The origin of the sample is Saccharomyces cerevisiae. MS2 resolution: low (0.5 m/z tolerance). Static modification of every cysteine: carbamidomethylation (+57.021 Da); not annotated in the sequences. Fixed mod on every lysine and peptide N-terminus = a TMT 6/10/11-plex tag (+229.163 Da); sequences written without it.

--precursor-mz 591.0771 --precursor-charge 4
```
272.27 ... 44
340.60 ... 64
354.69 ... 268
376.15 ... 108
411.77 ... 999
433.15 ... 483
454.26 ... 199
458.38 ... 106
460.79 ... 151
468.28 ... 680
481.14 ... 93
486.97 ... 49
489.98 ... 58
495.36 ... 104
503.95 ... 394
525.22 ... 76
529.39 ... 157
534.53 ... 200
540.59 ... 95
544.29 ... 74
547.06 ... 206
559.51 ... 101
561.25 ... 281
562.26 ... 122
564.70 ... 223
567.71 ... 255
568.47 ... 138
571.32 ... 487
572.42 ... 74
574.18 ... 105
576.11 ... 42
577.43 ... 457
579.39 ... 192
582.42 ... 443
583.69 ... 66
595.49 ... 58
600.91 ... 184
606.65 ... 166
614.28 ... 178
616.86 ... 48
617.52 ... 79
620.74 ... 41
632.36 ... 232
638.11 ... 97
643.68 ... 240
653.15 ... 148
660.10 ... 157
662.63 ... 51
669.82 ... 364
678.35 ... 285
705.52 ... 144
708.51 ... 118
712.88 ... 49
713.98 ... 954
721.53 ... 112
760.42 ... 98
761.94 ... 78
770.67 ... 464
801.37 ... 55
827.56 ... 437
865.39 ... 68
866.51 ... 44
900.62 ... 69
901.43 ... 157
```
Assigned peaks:
  376.15 y1
  433.15 y2
  561.25 y3
  632.36 y4
  760.42 y5
  460.79 y6 2+
  529.39 y7 2+
  564.70 y8 2+
  678.35 y10 2+
  713.98 y11 2+
  770.67 y12 2+
  827.56 y13 2+
  458.38 b2
  571.32 b3
  708.51 b4
  354.69 b4 2+
  411.77 b5 2+
  468.28 b6 2+
  503.95 b7 2+
  567.71 b8 2+
  617.52 b9 2+
  653.15 b10 2+
  721.53 b11 2+
  801.37 b12 2+
  865.39 b13 2+
  577.43 b13 3+
  901.43 b14 2+
  544.29 y3-NH3
  614.28 y9 2+ or y4-H2O
  562.26 y3 iso1
  572.42 b3 iso1
Proposed sequence: EVIHNLAQVAHCQAQGK - 99%
PTMs: only the fixed ones; Elemental formula: C96[13C]8H171N29[15N]2O29S; Monoisotopic mass: 2360.2789 Da; Precursor error: +0.2 ppm; Share of listed intensity explained: 68%; Cleavages seen: 15 of 16